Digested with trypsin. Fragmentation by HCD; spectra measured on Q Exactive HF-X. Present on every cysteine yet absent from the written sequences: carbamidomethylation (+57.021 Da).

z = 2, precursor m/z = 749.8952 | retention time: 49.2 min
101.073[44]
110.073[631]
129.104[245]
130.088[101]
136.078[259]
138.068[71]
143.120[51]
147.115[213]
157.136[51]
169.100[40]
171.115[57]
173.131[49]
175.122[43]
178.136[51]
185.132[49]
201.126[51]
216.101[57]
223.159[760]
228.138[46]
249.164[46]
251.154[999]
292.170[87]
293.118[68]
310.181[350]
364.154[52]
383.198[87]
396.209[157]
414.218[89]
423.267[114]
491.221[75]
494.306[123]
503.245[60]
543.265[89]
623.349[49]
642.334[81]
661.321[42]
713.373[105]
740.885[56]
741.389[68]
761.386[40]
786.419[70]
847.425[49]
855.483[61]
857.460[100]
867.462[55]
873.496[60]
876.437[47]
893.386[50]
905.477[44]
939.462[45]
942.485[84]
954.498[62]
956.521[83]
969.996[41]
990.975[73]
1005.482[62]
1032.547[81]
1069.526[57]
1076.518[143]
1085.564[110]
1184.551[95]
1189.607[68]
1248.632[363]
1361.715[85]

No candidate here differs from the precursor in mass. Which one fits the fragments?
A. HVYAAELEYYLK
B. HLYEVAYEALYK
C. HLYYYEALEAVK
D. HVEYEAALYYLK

HLYEVAYEALYK, labeled B. Matched ions (b and y): 4 for A, 19 for B, 6 for C and 4 for D.

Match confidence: 0.99
Peak labels: imm(H) at 110.073, y1-H2O at 129.104, y1-NH3 at 130.088, imm(Y) at 136.078, internal-VA-CO at 143.120, y1 at 147.115, internal-AL-CO at 157.136, internal-VA at 171.115, internal-AL at 185.132, a2 at 223.159, b2 at 251.154, y2-H2O at 292.170, internal-YE at 293.118, y2 at 310.181, internal-AYE at 364.154, b3-H2O at 396.209, b3 at 414.218, y3 at 423.267, y4 at 494.306, b8++ at 503.245, b4 at 543.265, y5 at 623.349, b5 at 642.334, b6 at 713.373, parent-H2O++ at 740.885, parent-H2O++ isotope at 741.389, y6 at 786.419, y7 at 857.460, b7 at 876.437, y8 at 956.521, b8 at 1005.482, b9 at 1076.518, y9 at 1085.564, b10 at 1189.607, y10 at 1248.632, y11 at 1361.715